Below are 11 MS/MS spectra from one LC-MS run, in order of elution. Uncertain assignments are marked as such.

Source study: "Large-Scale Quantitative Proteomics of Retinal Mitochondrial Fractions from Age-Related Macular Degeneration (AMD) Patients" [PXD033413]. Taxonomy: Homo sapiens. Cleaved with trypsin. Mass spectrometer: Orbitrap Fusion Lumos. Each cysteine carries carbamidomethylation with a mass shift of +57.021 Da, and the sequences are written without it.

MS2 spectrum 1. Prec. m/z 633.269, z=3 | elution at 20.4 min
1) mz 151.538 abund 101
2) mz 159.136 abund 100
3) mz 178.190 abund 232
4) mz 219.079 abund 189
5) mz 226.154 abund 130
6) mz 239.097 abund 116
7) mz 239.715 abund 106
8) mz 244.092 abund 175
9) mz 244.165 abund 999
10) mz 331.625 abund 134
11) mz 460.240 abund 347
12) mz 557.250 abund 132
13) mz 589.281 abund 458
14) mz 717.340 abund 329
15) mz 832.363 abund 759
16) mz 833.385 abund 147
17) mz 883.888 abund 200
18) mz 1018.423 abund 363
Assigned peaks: 244.17 y2 | 832.36 y7 | 589.28 y5 | 1018.42 y9 | 460.24 y4 | 717.34 y6 | 883.89 y16^2 | 219.08 b2 | 244.09 internal DQ | 226.15 y2-18
Peptide call: MSEKETSSGEDQESEPK, confident

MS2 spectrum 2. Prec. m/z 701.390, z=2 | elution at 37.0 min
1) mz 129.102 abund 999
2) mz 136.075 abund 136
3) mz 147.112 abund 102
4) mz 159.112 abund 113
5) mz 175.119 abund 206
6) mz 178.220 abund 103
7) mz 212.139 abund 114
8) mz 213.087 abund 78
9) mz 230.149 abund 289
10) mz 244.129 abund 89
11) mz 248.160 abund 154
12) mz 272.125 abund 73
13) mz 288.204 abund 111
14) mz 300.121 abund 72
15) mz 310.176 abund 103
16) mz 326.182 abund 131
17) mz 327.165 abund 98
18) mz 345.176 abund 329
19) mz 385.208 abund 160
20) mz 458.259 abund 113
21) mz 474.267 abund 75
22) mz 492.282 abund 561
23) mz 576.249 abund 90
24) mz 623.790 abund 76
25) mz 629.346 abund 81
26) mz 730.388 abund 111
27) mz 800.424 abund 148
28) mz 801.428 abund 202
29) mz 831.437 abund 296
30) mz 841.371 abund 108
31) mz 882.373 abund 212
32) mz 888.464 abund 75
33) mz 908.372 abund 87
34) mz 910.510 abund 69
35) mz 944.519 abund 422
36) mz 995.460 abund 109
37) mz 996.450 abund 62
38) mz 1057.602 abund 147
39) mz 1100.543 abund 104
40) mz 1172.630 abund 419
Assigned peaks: 129.10 y1-18 | 492.28 y4 | 944.52 y8 | 1172.63 y10 | 345.18 b3 | 831.44 y7 | 230.15 b2 | 248.16 y2 | 1057.60 y9 | 212.14 b2-18 | 458.26 b4 | 730.39 y6 | 147.11 y1 | 327.17 b3-18 | 244.13 internal KD | 629.35 y5 | 474.27 y4-18
Peptide call: TKDILTTHPFTK, confident

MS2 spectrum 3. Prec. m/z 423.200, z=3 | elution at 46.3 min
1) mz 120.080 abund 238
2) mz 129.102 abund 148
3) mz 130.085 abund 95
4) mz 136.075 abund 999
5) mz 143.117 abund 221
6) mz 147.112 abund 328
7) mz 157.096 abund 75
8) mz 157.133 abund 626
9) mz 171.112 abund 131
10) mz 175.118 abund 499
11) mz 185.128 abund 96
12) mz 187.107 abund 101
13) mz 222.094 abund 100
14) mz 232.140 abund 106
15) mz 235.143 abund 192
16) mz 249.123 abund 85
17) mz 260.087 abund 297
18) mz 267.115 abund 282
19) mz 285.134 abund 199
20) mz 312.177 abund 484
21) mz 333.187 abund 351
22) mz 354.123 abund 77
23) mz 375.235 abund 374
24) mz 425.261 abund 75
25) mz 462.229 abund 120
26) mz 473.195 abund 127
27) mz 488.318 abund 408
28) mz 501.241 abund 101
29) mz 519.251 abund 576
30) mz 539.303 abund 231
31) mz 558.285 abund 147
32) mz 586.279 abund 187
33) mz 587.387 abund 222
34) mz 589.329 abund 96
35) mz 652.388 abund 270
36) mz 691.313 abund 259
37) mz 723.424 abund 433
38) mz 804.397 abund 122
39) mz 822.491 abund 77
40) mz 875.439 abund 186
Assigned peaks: 136.08 imm. Y | 519.25 y5 | 175.12 y1 | 333.19 y3 | 120.08 imm. F | 285.13 b2 | 586.28 b5 | 558.29 a5 | 473.20 b4 | 462.23 y4 | 232.14 y2 | 501.24 y5-18
Peptide call: FHMGLYGETGR, confident
Probable co-eluting peptide: ALSGDVALNIHR, 3+, precursor 422.57. Ions: 185.13 b2 | 312.18 y2 | 425.26 y3 | 539.30 y4 | 652.39 y5 | 723.42 y6 | 822.49 y7

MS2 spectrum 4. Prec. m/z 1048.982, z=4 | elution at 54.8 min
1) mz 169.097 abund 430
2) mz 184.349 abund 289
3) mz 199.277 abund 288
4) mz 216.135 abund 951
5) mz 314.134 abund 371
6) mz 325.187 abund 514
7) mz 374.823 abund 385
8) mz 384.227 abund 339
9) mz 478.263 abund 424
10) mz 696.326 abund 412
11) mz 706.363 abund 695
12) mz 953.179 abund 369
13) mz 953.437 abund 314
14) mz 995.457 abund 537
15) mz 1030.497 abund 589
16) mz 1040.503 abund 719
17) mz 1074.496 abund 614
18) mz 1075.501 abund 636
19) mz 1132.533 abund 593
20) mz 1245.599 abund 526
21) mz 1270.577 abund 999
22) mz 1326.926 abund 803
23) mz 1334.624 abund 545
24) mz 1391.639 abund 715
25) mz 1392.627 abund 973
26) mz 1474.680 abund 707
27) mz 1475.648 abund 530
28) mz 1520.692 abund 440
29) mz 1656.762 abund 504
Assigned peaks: 1270.58 y35^3 | 1392.63 b27-18^2 | 216.14 b2 | 1040.50 b30^3 | 1391.64 y12 | 1474.68 y26^2 | 1075.50 b11 | 1074.50 y9 | 1132.53 b12 | 1334.62 y11 | 1245.60 b13 | 1520.69 y13 | 169.10 internal PA | 696.33 y12^2 | 314.13 internal PSE | 384.23 b4
Peptide call: SKPAPSESAGYGIPLKDGDEKTDEEAEGPYSDNEMLTHK, tentative

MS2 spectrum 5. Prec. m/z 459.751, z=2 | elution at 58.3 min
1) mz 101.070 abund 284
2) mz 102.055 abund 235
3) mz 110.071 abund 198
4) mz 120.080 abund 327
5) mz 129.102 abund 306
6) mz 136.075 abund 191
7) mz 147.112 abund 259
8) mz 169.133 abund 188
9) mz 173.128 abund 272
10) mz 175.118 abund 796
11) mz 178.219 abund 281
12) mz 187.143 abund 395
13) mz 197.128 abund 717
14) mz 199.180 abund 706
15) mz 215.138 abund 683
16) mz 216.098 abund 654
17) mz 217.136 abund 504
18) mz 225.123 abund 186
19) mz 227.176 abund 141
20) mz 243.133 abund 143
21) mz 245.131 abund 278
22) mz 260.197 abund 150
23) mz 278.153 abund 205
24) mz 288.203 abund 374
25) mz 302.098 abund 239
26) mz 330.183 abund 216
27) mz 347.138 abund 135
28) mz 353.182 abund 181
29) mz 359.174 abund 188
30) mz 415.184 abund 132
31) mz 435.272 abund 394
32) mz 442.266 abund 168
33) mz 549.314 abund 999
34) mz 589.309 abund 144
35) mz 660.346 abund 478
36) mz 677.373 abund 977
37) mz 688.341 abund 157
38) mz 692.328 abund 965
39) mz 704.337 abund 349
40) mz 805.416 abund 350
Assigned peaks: 692.33 y6 | 199.18 a2 | 805.42 y7 | 129.10 y1-18 | 147.11 y1 | 278.15 y2 | 227.18 b2
Peptide call: IIADDLMK, fairly confident

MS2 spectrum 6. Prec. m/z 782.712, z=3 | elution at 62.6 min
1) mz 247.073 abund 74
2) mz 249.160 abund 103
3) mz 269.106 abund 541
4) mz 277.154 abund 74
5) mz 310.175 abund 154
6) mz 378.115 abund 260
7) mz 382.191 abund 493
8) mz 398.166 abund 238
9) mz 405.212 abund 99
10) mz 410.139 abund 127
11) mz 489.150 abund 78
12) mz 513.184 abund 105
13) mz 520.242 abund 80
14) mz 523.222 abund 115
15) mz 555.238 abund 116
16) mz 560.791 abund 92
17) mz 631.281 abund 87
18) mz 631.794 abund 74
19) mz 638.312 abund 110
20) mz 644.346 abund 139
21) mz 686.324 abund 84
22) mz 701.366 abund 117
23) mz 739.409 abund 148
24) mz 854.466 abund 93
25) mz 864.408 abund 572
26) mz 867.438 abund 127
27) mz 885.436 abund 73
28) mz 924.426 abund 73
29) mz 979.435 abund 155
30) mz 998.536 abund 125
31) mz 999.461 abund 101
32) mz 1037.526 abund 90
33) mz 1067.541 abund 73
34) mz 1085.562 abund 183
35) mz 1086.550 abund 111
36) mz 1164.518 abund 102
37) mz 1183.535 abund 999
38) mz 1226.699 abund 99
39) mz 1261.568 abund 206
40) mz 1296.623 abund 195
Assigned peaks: 864.41 y8 | 398.17 internal PGQD | 1261.57 y12 | 1085.56 b11 | 979.44 y9 | 310.18 y2 | 644.35 b6 | 867.44 b9-18 | 998.54 b10 | 701.37 b7 | 555.24 internal PEGGVD | 638.31 y6 | 1164.52 y11 | 631.28 y12^2 | 885.44 b9 | 1067.54 b11-18
Peptide call: KAEAMLGPSLSPGQDPEGGVDYK, fairly confident

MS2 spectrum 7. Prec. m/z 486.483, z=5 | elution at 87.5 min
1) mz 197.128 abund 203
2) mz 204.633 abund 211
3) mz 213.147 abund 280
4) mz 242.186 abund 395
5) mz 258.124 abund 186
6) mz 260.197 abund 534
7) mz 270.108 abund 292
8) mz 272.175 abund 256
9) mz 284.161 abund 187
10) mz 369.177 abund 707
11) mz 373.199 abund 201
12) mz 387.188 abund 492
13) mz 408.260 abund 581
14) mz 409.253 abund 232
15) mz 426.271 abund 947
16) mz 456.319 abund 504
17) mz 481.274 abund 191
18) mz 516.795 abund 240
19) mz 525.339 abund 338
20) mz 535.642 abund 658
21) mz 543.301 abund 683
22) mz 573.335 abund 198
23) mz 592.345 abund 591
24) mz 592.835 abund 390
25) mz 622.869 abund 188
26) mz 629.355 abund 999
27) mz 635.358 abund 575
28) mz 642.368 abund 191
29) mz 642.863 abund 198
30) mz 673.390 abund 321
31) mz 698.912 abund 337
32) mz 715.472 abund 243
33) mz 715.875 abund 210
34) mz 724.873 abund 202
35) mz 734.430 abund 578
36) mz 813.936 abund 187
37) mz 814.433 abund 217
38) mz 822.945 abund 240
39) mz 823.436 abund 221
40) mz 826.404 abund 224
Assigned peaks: 426.27 b4 | 369.18 internal DGVP | 543.30 y10^2 | 535.64 y15^3 | 592.35 y17^3 | 408.26 b4-18 | 734.43 y14^2 | 635.36 y18^3 | 260.20 y2 | 456.32 y4 | 242.19 b2 | 592.84 y11^2 | 525.34 b5 | 698.91 y13^2 | 516.80 b10^2 | 204.63 b4-18^2 | 197.13 internal VP | 573.34 b11^2 | 642.37 y12^2 | 481.27 b9^2 | 622.87 b12^2 | 284.16 internal PSV
Peptide call: KLPSVEGLHAIVVSDRDGVPVIK, confident

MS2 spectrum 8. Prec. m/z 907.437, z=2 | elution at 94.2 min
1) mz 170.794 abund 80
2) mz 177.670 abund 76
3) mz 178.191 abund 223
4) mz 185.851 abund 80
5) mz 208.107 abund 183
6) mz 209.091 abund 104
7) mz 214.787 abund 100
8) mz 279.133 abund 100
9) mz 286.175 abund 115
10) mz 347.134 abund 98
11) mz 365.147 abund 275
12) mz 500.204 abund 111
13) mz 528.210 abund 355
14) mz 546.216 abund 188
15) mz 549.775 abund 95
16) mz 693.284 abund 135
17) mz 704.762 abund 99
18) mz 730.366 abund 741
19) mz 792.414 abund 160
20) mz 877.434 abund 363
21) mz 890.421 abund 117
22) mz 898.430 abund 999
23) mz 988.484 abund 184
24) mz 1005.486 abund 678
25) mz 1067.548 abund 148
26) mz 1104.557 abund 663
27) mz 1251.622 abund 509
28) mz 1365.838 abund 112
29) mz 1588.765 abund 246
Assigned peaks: 898.43 precursor-18^2 | 730.37 y6 | 1005.49 y8 | 1104.56 y9 | 1251.62 y10 | 877.43 y7 | 1588.77 y13 | 546.22 b5-17 | 988.48 y8-17 | 208.11 b2-18 | 693.28 b6-17 | 209.09 b2-17
Peptide call: QPSSYFVQFPQAMQR, fairly confident

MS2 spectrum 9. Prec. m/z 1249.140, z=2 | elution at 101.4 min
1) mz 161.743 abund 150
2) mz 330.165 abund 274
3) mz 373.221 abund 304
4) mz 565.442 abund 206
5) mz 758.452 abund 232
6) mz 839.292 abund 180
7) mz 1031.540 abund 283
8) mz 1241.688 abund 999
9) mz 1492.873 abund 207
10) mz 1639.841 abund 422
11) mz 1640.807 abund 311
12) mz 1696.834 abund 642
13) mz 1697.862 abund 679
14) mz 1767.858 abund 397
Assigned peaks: 1241.69 y12 | 1696.83 y17 | 1639.84 y16 | 1767.86 y18 | 373.22 y3 | 1031.54 y10 | 330.17 b3 | 758.45 y7
Peptide call: SLELSSLAGPGEDPLSADSLGKPTR, fairly confident

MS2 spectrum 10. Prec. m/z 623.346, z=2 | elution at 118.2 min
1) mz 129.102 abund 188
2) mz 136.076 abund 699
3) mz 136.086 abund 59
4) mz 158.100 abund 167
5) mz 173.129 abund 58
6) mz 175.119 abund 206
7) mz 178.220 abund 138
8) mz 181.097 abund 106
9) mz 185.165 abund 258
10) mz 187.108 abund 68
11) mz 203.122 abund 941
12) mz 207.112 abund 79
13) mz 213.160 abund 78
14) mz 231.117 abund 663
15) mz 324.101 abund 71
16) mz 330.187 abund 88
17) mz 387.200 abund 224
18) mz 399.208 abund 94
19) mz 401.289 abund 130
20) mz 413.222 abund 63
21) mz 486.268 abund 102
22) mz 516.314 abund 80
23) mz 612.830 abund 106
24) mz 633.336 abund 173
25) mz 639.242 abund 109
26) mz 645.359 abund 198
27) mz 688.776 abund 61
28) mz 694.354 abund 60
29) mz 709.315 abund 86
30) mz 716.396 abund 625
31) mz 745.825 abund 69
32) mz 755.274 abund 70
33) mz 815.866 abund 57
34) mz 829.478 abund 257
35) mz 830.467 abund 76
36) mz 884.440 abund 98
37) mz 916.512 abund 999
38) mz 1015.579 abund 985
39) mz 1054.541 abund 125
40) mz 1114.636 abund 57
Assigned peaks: 916.51 y8 | 1015.58 y9 | 203.12 a2 | 231.12 b2 | 716.40 y6 | 829.48 y7 | 175.12 y1 | 645.36 y5 | 401.29 y3 | 399.21 b4-18 | 330.19 b3 | 516.31 y4 | 187.11 internal VS
Peptide call: MVVSIAEDLLR, confident
Probable co-eluting peptide: YCGKPYTYAYGLGLNHFVPDR, 4+, precursor 623.55. Ions: 324.10 b2 | 387.20 y3 | 486.27 y4 | 633.34 y5 | 884.44 y7 | 1054.54 y9

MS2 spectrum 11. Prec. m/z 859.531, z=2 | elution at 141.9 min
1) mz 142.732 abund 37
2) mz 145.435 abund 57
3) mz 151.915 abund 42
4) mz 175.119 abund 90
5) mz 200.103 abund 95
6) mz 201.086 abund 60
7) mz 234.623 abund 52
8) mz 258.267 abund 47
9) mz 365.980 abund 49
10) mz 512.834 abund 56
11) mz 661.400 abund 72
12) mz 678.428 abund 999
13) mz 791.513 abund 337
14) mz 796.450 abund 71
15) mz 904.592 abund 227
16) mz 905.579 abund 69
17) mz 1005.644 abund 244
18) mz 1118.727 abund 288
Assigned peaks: 678.43 y6 | 791.51 y7 | 1118.73 y10 | 1005.64 y9 | 904.59 y8 | 200.10 b2 | 175.12 y1 | 661.40 y6-17 | 796.45 b8-18
Peptide call: AQVSTLLTLLPPPVLR, fairly confident